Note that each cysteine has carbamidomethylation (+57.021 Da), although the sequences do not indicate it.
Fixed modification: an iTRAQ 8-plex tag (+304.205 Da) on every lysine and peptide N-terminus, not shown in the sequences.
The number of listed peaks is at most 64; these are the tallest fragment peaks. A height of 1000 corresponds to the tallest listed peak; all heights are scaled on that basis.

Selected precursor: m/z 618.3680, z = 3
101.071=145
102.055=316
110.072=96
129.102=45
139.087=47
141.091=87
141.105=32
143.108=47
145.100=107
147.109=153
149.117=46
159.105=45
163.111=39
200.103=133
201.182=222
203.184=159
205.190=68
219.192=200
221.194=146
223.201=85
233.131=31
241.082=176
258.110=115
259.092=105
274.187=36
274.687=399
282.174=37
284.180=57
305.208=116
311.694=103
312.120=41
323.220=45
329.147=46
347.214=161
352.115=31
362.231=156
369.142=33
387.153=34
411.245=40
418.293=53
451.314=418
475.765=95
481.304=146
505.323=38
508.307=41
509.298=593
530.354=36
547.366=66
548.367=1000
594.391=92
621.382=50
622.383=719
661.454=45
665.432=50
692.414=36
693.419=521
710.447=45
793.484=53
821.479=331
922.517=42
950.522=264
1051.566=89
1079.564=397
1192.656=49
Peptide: GFLAQEELLPK
Confidence: 99%
PTMs: only the fixed ones
Calculated monoisotopic mass: 1852.0920 Da
Precursor error: -5.3 ppm
Matched intensity: 68%
Backbone bonds with an ion: 10 of 10
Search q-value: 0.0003
Stretches of unproven order: none
Assignments: imm Q = 101.071; imm E = 102.055; internal-AQ = 200.103; internal-EE-H2O = 241.082; internal-EE = 259.092; y2^2 = 274.687; b1 = 362.231; y8^3 = 411.245; y1 = 451.314; a2 = 481.304; y6-NH3^2 = 508.307; b2 = 509.298; y2-H2O = 530.354; y2 = 548.367; a3 = 594.391; b3 = 622.383; y3 = 661.454; b4 = 693.419; a5 = 793.484; b5 = 821.479; b6 = 950.522; a7 = 1051.566; b7 = 1079.564; b8 = 1192.656

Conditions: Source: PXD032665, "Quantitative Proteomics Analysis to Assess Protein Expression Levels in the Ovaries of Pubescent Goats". This sample is of Capra hircus origin. Experimental condition: strain: Anhui white goat; material: ovary; itraq mix: prepubertal and pubertal ovaries. Digestion protease: trypsin. For these measurements the instrument was Q Exactive HF.